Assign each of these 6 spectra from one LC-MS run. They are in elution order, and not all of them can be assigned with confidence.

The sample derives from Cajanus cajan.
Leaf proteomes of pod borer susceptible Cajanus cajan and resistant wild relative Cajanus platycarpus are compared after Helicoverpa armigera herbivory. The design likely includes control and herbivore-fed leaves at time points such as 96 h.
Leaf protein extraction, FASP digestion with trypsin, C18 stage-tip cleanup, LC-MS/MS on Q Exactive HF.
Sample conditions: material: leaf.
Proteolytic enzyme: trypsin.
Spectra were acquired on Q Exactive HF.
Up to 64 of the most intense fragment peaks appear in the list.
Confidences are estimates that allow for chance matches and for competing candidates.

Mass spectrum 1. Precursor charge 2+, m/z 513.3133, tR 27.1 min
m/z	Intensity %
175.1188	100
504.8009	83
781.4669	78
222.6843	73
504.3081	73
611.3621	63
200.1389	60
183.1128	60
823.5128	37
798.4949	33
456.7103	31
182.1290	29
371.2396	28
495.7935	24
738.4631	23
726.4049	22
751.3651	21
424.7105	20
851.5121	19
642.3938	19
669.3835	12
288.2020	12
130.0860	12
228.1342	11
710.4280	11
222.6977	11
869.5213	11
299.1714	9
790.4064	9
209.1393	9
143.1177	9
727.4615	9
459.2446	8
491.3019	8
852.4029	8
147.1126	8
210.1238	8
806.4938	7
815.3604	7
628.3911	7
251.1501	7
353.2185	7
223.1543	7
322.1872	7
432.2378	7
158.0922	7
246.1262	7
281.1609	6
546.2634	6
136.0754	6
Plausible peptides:
* QVAVTRPVR (confidence 80%)
Marked peaks:
158.0922  y1-NH3
175.1188  y1
200.1389  a2
210.1238  b2-H2O
228.1342  b2
281.1609  b3-H2O
299.1714  b3
371.2396  y3
504.3081  precursor-H2O++
504.8009  precursor-NH3++
611.3621  y5-NH3
628.3911  y5
710.4280  y6-NH3
727.4615  y6
781.4669  y7-NH3
798.4949  y7
823.5128  a8
851.5121  b8

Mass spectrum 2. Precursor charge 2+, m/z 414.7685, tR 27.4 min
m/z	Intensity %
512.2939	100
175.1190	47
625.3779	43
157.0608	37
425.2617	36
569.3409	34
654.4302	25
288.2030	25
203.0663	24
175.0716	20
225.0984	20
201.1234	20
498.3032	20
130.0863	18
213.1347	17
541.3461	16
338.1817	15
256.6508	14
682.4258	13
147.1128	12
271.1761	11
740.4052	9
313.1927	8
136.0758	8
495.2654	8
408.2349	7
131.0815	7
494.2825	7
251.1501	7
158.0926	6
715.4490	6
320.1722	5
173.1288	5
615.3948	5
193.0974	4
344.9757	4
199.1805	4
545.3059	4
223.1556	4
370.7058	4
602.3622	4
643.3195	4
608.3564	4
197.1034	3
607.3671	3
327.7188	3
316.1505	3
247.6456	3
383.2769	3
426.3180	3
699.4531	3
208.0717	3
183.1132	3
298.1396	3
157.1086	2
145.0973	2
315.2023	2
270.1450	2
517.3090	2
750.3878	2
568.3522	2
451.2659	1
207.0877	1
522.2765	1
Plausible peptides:
* IIRDAIK (confidence 85%)
Precursor mass error: -0.5 ppm
Marked peaks:
130.0863  y1-NH3
147.1128  y1
199.1805  a2
383.2769  b3
498.3032  b4
541.3461  a5
569.3409  b5
602.3622  y5
654.4302  a6
682.4258  b6
715.4490  y6

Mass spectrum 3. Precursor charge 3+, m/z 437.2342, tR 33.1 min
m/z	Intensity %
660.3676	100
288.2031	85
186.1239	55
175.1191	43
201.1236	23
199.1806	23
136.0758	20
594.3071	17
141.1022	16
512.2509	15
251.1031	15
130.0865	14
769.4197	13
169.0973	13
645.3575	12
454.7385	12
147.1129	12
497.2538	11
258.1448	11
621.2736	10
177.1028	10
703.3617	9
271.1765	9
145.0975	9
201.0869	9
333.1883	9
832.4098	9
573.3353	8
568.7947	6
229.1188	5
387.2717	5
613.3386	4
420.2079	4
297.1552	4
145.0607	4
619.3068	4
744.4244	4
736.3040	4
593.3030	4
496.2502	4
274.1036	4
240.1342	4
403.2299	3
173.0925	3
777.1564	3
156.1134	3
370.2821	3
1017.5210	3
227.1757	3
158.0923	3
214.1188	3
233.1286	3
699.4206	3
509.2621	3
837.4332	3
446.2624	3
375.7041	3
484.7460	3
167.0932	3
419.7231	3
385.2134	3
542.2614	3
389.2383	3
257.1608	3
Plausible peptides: unassigned

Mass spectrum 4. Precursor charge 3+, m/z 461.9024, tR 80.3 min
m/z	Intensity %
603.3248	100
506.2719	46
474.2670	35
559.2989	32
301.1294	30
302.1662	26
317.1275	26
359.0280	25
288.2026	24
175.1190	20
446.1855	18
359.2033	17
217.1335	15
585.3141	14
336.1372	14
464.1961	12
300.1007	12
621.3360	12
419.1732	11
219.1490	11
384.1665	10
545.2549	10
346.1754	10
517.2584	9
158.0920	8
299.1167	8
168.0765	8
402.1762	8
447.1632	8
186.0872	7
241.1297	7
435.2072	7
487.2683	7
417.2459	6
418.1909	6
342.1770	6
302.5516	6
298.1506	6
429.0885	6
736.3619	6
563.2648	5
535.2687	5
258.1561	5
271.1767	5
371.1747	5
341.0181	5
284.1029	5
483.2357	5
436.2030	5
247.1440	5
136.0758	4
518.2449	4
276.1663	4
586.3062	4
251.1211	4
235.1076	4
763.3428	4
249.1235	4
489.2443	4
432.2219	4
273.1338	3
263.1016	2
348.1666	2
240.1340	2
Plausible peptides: not identified

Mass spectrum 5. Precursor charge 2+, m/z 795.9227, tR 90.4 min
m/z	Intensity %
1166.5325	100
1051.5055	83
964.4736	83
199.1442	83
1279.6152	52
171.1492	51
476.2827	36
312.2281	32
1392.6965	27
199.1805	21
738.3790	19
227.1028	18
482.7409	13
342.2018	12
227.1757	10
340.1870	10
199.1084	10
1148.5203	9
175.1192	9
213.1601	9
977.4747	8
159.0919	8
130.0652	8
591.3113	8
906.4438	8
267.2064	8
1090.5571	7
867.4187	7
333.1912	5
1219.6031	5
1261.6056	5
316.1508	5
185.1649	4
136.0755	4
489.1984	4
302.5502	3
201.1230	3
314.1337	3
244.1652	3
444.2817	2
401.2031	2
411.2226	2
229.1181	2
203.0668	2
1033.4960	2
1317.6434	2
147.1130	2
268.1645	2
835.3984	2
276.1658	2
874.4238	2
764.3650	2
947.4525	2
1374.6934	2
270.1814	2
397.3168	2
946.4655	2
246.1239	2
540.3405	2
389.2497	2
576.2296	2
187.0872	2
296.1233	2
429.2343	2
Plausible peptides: unassigned

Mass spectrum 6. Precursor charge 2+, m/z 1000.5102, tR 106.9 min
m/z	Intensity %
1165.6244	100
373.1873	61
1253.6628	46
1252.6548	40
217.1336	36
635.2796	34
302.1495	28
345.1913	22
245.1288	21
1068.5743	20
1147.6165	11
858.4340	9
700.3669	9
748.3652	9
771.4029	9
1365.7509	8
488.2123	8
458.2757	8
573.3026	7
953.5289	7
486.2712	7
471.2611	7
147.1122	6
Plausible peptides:
* FDPFGAISPPLYQTATFK (confidence 90%)
Precursor mass error: -1.6 ppm
Marked peaks:
147.1122  y1
217.1336  internal PF-CO
245.1288  internal PF
302.1495  internal PFG
373.1873  internal PFGA
471.2611  internal PPLY
486.2712  internal PFGAI
573.3026  internal PFGAIS
635.2796  b6
700.3669  internal PPLYQT
748.3652  b7
858.4340  y7
1068.5743  y9
1147.6165  y10-H2O
1165.6244  y10
1252.6548  y11
1253.6628  y11 isotope
1365.7509  y12